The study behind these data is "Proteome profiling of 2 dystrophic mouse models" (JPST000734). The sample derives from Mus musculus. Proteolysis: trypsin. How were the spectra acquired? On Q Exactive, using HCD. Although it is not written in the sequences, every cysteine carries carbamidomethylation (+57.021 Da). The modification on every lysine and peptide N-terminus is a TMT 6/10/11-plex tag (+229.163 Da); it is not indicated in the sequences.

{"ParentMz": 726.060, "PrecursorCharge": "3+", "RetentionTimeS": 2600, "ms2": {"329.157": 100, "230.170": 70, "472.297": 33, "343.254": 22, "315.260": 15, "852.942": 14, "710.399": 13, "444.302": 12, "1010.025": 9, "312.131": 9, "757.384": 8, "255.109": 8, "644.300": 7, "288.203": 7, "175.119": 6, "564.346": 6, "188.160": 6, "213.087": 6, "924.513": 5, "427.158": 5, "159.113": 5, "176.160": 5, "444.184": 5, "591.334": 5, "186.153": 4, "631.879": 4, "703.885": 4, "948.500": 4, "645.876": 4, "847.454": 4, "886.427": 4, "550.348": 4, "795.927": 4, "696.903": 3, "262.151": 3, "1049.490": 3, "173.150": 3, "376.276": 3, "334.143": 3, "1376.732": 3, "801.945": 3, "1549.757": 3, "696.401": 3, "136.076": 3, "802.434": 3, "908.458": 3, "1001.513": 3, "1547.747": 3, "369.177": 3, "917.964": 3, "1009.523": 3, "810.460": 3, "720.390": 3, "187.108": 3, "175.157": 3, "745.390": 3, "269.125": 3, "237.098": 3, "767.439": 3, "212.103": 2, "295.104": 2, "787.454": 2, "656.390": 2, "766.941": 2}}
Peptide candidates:
  LEPSNKYEISIDGD(-h2o)R 90%
Chemical formula: C90[13C]8H156N22[15N]2O31
Calculated monoisotopic mass: 2175.1577 Da
Matched intensity: 75%
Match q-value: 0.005
From protein: Titin (Ttn, A2ASS6)
Protein positions: 9585-9599
Observed mass: 2175.158 Da
Peak identities: 175.119 = y1, 329.157 = y3, 444.184 = y4, 644.300 = y6, 757.384 = y7, 886.427 = y8, 1049.490 = y9, 703.885 = y10 2+, 852.942 = y13 2+, 343.254 = b1, 472.297 = b2, 564.346 = b6 2+, 645.876 = b7 2+, 710.399 = b8 2+, 766.941 = b9 2+, 810.460 = b10 2+, 924.513 = b12 2+, 255.109 = y2-NH3, 312.131 = y3-NH3, 427.158 = y4-NH3, 908.458 = y14-H2O 2+, 801.945 = b10-NH3 2+, 315.260 = a1, 444.302 = a2, 720.390 = prec-NH3 3+, 656.390 = internal PSNK, 948.500 = internal PSNKYE, 136.076 = Y immonium, 230.170 = intact tag, 767.439 = b9 2+ isotope